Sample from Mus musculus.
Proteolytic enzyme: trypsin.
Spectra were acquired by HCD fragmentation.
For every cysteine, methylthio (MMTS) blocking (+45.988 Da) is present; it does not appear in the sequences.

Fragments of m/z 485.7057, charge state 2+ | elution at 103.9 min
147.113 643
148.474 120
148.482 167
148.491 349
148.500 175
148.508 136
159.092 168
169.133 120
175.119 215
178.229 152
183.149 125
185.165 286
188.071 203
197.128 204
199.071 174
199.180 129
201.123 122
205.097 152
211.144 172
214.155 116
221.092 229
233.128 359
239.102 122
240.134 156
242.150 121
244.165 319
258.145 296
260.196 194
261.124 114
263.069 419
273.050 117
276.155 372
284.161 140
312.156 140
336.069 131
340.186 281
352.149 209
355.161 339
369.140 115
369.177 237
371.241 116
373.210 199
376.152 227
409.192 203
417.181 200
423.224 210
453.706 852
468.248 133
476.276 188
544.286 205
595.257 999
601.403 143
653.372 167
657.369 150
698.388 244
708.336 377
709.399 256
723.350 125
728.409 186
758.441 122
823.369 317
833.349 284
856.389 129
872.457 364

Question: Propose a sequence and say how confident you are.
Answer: {"M(+15.99)DLGECLK": "very high, 99%"}

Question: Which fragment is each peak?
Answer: 147.11 y1, 199.07 b2-64, 260.20 y2, 263.07 b2, 312.16 b3-64, 336.07 int GEC, 369.18 b4-64, 376.15 b3, 409.19 y3, 453.71 precursor-64^2, 595.26 y5, 708.34 y6, 823.37 y7

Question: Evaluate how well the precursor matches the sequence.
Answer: The deviation from the calculated m/z of 485.7058 is -0.1 ppm.

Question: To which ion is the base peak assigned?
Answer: The signal at m/z 595.257 is annotated y5: the last 5 residues (GECLK), charge 1+.

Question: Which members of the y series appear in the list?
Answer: y1, y2, y3, y5, y6 and y7.

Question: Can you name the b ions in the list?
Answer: b2 and b3.